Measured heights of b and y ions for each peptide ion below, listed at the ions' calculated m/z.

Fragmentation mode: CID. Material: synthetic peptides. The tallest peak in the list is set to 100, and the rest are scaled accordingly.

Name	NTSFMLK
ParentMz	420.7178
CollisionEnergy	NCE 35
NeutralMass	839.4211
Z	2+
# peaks
147.113: 31 = y1, 216.098: 45 = b2, 260.197: 4 = y2, 303.130: 15 = b3, 313.173: 2 = y5++, 363.696: 8 = y6++, 391.237: 21 = y3, 450.198: 16 = b4,
538.306: 78 = y4, 581.239: 4 = b5, 625.338: 100 = y5, 694.323: 31 = b6, 726.385: 7 = y6

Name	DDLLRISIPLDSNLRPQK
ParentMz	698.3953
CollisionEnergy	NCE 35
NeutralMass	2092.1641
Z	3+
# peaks
231.061: 1 = b2, 264.666: 1 = y4++, 275.171: 1 = y2, 307.169: 1 = b5++, 321.208: 1 = y5++, 344.145: 4 = b3, 363.711: 1 = b6++, 372.224: 11 = y3,
378.230: 2 = y6++, 407.227: 3 = b7++, 421.746: 27 = y7++, 457.229: 2 = b4, 479.259: 8 = y8++, 512.295: 6 = b9++, 528.325: 16 = y4, 535.801: 3 = y9++,
568.837: 3 = b10++, 584.328: 90 = y10++, 613.330: 10 = b5, 626.351: 3 = b11++, 640.870: 8 = y11++, 641.409: 23 = y5, 669.867: 7 = b12++, 684.386: 13 = y12++,
726.414: 7 = b6, 740.928: 6 = y13++, 755.452: 14 = y6, 783.430: 6 = b14++, 813.446: 18 = b7, 818.978: 7 = y14++, 842.484: 23 = y7, 861.481: 43 = b15++,
875.520: 7 = y15++, 926.531: 100 = b8, 957.511: 36 = y8, 974.037: 33 = b17++, 989.576: 2 = y17++, 1023.583: 1 = b9, 1070.595: 9 = y9, 1136.667: 6 = b10,
1167.648: 20 = y10, 1251.694: 17 = b11, 1280.732: 1 = y11, 1338.726: 1 = b12, 1452.769: 1 = b13, 1480.848: 1 = y13, 1565.853: 1 = b14, 1721.954: 1 = b15,
1750.033: 1 = y15

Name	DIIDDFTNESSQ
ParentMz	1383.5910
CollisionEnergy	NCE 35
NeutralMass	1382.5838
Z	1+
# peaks
450.183: 1 = y4, 457.229: 1 = b4, 564.226: 4 = y5, 572.256: 2 = b5, 665.274: 13 = y6, 719.325: 8 = b6, 812.342: 7 = y7, 820.372: 13 = b7,
927.369: 5 = y8, 934.415: 8 = b8, 1042.396: 9 = y9, 1063.458: 100 = b9, 1150.490: 35 = b10, 1155.480: 13 = y10, 1237.522: 24 = b11, 1268.564: 1 = y11

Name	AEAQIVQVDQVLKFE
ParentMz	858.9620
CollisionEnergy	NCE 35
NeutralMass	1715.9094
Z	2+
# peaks
272.124: 1 = b3, 295.129: 21 = y2, 400.183: 3 = b4, 423.224: 41 = y3, 489.269: 1 = y8++, 513.267: 11 = b5, 536.308: 18 = y4, 553.298: 1 = y9++,
602.832: 1 = y10++, 612.335: 22 = b6, 635.376: 7 = y5, 711.901: 13 = b13++, 723.404: 5 = y12++, 740.394: 12 = b7, 758.922: 6 = y13++, 763.435: 9 = y6,
785.435: 34 = b14++, 823.443: 1 = y14++, 839.462: 25 = b8, 878.462: 19 = y7, 954.489: 10 = b9, 977.530: 11 = y8, 1082.548: 9 = b10, 1105.589: 23 = y9,
1181.616: 33 = b11, 1204.657: 25 = y10, 1294.700: 100 = b12, 1317.741: 5 = y11, 1422.795: 43 = b13, 1445.800: 1 = y12, 1516.837: 1 = y13, 1569.864: 1 = b14

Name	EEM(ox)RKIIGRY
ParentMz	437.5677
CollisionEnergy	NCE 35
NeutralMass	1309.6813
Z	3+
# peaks
182.081: 1 = y1, 254.648: 4 = y4++, 259.092: 3 = b2, 311.190: 21 = y5++, 338.182: 1 = y2, 345.666: 6 = b5++, 375.237: 4 = y6++, 395.204: 50 = y3,
402.208: 32 = b6++, 406.128: 2 = b3, 453.288: 6 = y7++, 458.750: 3 = b7++, 487.260: 1 = b8++, 508.288: 100 = y4, 526.805: 38 = y8++, 562.229: 2 = b4,
565.311: 8 = b9++, 591.327: 5 = y9++, 621.372: 21 = y5, 690.324: 10 = b5, 749.467: 1 = y6, 803.408: 1 = b6

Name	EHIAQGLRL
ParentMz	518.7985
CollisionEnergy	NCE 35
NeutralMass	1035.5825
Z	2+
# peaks
226.119: 1 = b4++, 267.109: 39 = b2, 288.203: 24 = y2, 290.148: 1 = b5++, 375.201: 1 = b7++, 380.193: 48 = b3, 385.748: 1 = y7++, 401.287: 5 = y3,
451.230: 10 = b4, 453.251: 48 = b8++, 454.277: 24 = y8++, 458.309: 61 = y4, 579.289: 11 = b5, 586.367: 44 = y5, 636.310: 2 = b6, 657.404: 100 = y6,
749.394: 8 = b7, 770.488: 81 = y7, 905.495: 1 = b8, 907.547: 1 = y8

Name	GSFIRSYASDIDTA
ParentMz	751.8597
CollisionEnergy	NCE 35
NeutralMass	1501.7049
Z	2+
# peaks
292.129: 1 = b3, 306.130: 1 = y3, 405.213: 1 = b4, 406.208: 1 = b7++, 419.214: 1 = y4, 485.243: 1 = b9++, 534.241: 2 = y5, 542.757: 2 = b10++,
561.314: 3 = b5, 599.299: 4 = b11++, 621.273: 4 = y6, 648.346: 3 = b6, 656.812: 8 = b12++, 679.833: 1 = y12++, 692.310: 3 = y7, 707.336: 100 = b13++,
723.349: 1 = y13++, 811.410: 6 = b7, 855.373: 1 = y8, 882.447: 12 = b8, 942.405: 2 = y9, 969.479: 5 = b9, 1084.506: 7 = b10, 1098.506: 2 = y10,
1197.590: 15 = b11, 1211.590: 1 = y11, 1312.617: 6 = b12, 1358.659: 1 = y12, 1413.664: 1 = b13

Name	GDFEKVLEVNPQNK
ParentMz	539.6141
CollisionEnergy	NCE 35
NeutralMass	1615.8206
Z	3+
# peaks
173.056: 3 = b2, 195.111: 1 = y3++, 243.637: 13 = y4++, 261.156: 4 = y2, 289.134: 1 = b5++, 300.659: 13 = y5++, 320.124: 4 = b3, 338.669: 1 = b6++,
350.193: 18 = y6++, 389.214: 2 = y3, 395.211: 13 = b7++, 414.714: 14 = y7++, 449.167: 8 = b4, 459.732: 17 = b8++, 471.256: 9 = y8++, 486.267: 100 = y4,
509.266: 40 = b9++, 520.790: 3 = y9++, 566.288: 54 = b10++, 577.262: 4 = b5, 584.838: 8 = y10++, 600.310: 48 = y5, 614.814: 2 = b11++, 649.359: 18 = y11++,
676.330: 8 = b6, 678.843: 4 = b12++, 699.378: 18 = y6, 722.893: 53 = y12++, 735.865: 8 = b13++, 780.407: 1 = y13++, 789.414: 17 = b7, 828.421: 10 = y7,
918.457: 30 = b8, 941.505: 1 = y8, 1017.525: 10 = b9, 1040.573: 1 = y9, 1131.568: 3 = b10, 1356.679: 1 = b12

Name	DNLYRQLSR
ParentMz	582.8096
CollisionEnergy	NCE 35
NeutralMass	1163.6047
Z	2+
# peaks
175.119: 2 = y1, 230.077: 4 = b2, 262.151: 2 = y2, 330.201: 1 = y5++, 331.666: 1 = b5++, 343.161: 2 = b3, 375.235: 1 = y3, 411.733: 1 = y6++,
452.238: 1 = b7++, 468.275: 2 = y7++, 503.294: 4 = y4, 506.225: 1 = b4, 525.296: 100 = y8++, 659.395: 1 = y5, 662.326: 1 = b5, 790.384: 1 = b6,
822.458: 1 = y6, 903.468: 3 = b7, 935.542: 1 = y7, 990.500: 5 = b8

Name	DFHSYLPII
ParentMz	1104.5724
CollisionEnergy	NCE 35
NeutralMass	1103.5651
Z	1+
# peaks
342.239: 1 = y3, 400.162: 3 = b3, 455.323: 2 = y4, 487.194: 4 = b4, 618.386: 1 = y5, 650.257: 18 = b5, 705.418: 1 = y6, 763.341: 100 = b6,
842.477: 7 = y7, 860.394: 8 = b7, 973.478: 49 = b8, 989.545: 9 = y8

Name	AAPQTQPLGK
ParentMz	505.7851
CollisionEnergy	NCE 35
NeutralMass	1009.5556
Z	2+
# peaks
147.113: 1 = y1, 204.134: 1 = y2, 240.134: 1 = b3, 317.218: 1 = y3, 368.193: 1 = b4, 386.222: 1 = y7++, 414.271: 4 = y4, 434.748: 100 = y8++,
469.241: 1 = b5, 470.267: 1 = y9++, 542.330: 1 = y5, 597.299: 3 = b6, 643.377: 1 = y6, 694.352: 1 = b7, 771.436: 1 = y7, 807.436: 2 = b8,
864.457: 1 = b9, 868.489: 2 = y8